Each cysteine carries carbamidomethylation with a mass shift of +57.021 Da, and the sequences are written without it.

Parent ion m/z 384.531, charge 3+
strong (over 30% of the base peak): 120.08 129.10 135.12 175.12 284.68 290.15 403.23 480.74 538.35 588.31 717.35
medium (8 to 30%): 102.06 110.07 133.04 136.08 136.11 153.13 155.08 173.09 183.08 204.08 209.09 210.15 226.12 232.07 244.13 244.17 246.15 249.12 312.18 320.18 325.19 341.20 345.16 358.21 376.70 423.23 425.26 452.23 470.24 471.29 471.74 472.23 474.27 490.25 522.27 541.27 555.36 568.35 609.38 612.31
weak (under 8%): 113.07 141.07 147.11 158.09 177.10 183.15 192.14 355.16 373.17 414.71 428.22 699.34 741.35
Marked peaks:
* 153.13 = y(1)
* 210.15 = y(2)
* 341.20 = y(3)
* 470.24 = y(4)
* 541.27 = y(5)
* 612.31 = y(6)
* 741.35 = y(7)
* 135.12 = y(1)-H2O
* 136.11 = y(1)-NH3
* 192.14 = y(2)-H2O
* 452.23 = y(4)-H2O
* 522.27 = b(4)-H2O
* 249.12 = a(2)
* 102.06 = immonium E
* 120.08 = immonium F
Matches:
1. FEK[+6.0201]EAAEMGK[+6.0201] (confidence 0.98)
Mods: a heavy SILAC label on K3 and a heavy SILAC label on K10
Formula: C37[13C]12H78N12O17S
Share of listed intensity explained: 27%
Bond coverage: 7 of 9
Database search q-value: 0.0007

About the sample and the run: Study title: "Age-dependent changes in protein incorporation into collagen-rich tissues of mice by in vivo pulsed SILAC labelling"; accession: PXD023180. The sample derives from Mus musculus. Recorded for this sample: treatment: pulsed SILAC heavy lysine diet. Proteolytic enzyme: trypsin. Fragmentation type: HCD.